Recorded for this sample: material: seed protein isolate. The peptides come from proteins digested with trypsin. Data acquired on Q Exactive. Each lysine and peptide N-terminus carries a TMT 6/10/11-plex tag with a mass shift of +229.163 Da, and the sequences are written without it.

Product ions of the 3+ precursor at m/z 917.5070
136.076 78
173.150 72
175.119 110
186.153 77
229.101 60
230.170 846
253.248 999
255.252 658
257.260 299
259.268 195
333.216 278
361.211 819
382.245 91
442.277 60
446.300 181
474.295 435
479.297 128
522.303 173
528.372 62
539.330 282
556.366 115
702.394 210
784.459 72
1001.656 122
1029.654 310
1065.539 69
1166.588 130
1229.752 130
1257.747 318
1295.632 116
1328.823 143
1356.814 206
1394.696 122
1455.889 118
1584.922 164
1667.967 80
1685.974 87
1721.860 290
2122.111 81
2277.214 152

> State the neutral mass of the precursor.
(m/z − 1.00728) × 3 = 2749.499 Da.

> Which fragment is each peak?
imm(Y) at 136.076, y(1) at 175.119, PM internal at 229.101, tag ion at 230.170, a(1) at 333.216, b(1) at 361.211, y(4) at 442.277, a(2) at 446.300, b(2) at 474.295, y(5)-NH3 at 522.303, y(5) at 539.330, PTK internal at 556.366, y(6) at 702.394, b(10)-NH3++ at 784.459, a(5) at 1001.656, b(5) at 1029.654, y(9) at 1065.539, y(10) at 1166.588, a(7) at 1229.752, b(7) at 1257.747, y(11) at 1295.632, a(8) at 1328.823, b(8) at 1356.814, y(12) at 1394.696, b(9) at 1455.889, b(10) at 1584.922, b(11)-H2O at 1667.967, b(11) at 1685.974, y(15) at 1721.860, y(18) at 2277.214

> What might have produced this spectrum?
MIPTKPMVVETFSEYPPLGR
Confidence: 0.99
Lower-ranked matches: none found

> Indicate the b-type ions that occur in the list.
b1, b2, b5, b7, b8, b9, b10 and b11.

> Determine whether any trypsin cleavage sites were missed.
Missed sites: 0.